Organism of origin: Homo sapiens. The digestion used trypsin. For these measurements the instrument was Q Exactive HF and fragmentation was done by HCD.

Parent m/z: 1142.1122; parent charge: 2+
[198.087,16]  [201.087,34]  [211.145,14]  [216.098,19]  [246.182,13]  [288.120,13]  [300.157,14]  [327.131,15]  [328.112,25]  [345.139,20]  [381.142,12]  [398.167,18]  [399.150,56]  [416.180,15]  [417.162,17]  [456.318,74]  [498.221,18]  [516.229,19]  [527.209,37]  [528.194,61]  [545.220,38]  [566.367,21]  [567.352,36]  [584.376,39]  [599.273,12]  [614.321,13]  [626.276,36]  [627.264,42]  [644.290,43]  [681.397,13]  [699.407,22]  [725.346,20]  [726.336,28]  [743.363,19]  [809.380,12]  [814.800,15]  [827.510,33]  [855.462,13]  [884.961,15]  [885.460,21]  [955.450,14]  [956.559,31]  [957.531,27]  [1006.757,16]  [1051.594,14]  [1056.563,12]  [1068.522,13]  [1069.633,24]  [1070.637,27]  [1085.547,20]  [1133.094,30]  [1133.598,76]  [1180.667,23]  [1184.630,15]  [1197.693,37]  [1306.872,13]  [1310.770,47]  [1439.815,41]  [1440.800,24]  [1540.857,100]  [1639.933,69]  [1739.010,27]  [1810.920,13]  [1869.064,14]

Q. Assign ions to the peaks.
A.
b2-H2O 198.087
internal-EA 201.087
internal-PL 211.145
b2 216.098
y2 246.182
internal-SEA 288.120
internal-AEV 300.157
b3-H2O 327.131
b3-NH3 328.112
b3 345.139
b4-H2O 398.167
b4-NH3 399.150
b4 416.180
internal-SEAE 417.162
y4 456.318
b5-H2O 527.209
b5-NH3 528.194
b5 545.220
y5-NH3 567.352
y5 584.376
b6-H2O 626.276
b6-NH3 627.264
b6 644.290
y6-H2O 681.397
y6 699.407
b7-H2O 725.346
b7-NH3 726.336
b7 743.363
y7 827.510
b9-H2O 955.450
y8 956.559
y9-H2O 1051.594
b10-H2O 1068.522
y9 1069.633
y9 isotope 1070.637
p-H2O++ 1133.094
p-NH3++ 1133.598
y10-NH3 1180.667
y10 1197.693
y11 1310.770
y12 1439.815
y13 1540.857
y14 1639.933
y15 1739.010

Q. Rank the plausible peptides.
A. QSEAEVVTEIQLEKDQPLVK, probability 0.99